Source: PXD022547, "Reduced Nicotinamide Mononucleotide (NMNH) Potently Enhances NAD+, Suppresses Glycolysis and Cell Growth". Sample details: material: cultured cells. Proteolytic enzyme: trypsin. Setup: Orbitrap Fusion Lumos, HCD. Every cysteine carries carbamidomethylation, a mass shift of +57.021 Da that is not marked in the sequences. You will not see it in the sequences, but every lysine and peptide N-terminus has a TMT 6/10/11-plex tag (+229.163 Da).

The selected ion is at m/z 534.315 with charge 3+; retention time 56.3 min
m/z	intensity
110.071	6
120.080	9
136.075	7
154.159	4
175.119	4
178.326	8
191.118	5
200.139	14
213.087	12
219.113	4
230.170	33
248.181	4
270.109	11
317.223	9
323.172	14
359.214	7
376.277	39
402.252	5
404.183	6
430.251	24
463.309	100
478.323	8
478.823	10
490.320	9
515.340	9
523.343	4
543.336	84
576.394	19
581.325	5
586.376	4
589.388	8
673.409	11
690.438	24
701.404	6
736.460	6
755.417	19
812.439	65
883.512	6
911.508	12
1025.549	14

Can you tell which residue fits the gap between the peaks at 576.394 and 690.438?
That is a gap of 114.044, so it matches asparagine (N) (residue mass 114.043).

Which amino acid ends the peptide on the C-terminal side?
Lysine (K)

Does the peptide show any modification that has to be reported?
None.

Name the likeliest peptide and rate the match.
EALPDGVNISK (0.99)

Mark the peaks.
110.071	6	unassigned
120.080	9	unassigned
136.075	7	unassigned
154.159	4	unassigned
175.119	4	unassigned
178.326	8	unassigned
191.118	5	unassigned
200.139	14	unassigned
213.087	12	internal PD
219.113	4	unassigned
230.170	33	cleaved tag
248.181	4	unassigned
270.109	11	internal PDG
317.223	9	unassigned
323.172	14	unassigned
359.214	7	b_1
376.277	39	y_1
402.252	5	a_2
404.183	6	unassigned
430.251	24	b_2
463.309	100	y_2
478.323	8	unassigned
478.823	10	unassigned
490.320	9	unassigned
515.340	9	a_3
523.343	4	unassigned
543.336	84	b_3
576.394	19	y_3
581.325	5	unassigned
586.376	4	unassigned
589.388	8	unassigned
673.409	11	y_4-NH3
690.438	24	y_4
701.404	6	unassigned
736.460	6	unassigned
755.417	19	b_5
812.439	65	b_6
883.512	6	a_7
911.508	12	b_7
1025.549	14	b_8

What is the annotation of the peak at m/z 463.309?
m/z: 463.309 | Ion: y_2 | Description: the last 2 residues (SK), charge 1+

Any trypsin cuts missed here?
No missed cleavages.

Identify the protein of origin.
DNA polymerase epsilon subunit 3 (POLE3, Q9NRF9), residues 21 to 31.